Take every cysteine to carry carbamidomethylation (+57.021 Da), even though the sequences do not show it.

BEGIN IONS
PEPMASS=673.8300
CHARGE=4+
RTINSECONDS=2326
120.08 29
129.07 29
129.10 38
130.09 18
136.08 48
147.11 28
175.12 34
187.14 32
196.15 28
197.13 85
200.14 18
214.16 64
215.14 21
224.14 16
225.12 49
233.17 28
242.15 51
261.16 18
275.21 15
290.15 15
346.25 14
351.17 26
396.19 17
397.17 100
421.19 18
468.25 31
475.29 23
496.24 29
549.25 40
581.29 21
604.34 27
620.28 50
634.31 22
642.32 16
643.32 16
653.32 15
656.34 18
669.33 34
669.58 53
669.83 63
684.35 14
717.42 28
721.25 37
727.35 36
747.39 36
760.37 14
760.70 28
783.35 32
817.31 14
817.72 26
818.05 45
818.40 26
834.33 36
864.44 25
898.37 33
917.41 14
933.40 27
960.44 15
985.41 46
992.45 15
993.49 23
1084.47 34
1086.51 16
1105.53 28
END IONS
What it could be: {"QIGDVFISHSQEETQEM[+15.9949]LEEAKK": "confident, 99%"}
Modifications: oxidation on M17; Formula: C114H182N30O43S; Monoisotopic mass: 2691.2698 Da; Explained intensity: 47%; Species: Homo sapiens; Precursor neutral mass: 2691.291 Da; Order not shown by the fragments: Q1-I2, G3-D4, F6-I7, S8-Q15, E16-M17
Interpreted peaks: 120.08: imm(F), 129.10: y1-H2O, 130.09: y1-NH3, 147.11: y1, 214.16: a2, 224.14: b2-H2O, 225.12: b2-NH3, 242.15: b2, 275.21: y2, 346.25: y3, 396.19: b4-H2O, 397.17: b4-NH3, 475.29: y4, 496.24: b5-NH3, 604.34: y5, 642.32: b6-H2O, 643.32: b6-NH3, 669.33: precursor-H2O++++, 669.58: precursor-NH3++++, 669.83: precursor-NH3++++ iso1, 717.42: y6, 727.35: y18+++, 760.37: y19+++, 760.70: y19+++ iso1, 817.72: y21+++, 818.05: y21+++ iso1, 960.44: y16++, 993.49: y8

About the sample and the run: Species: Homo sapiens. Peptide fragmentation: HCD.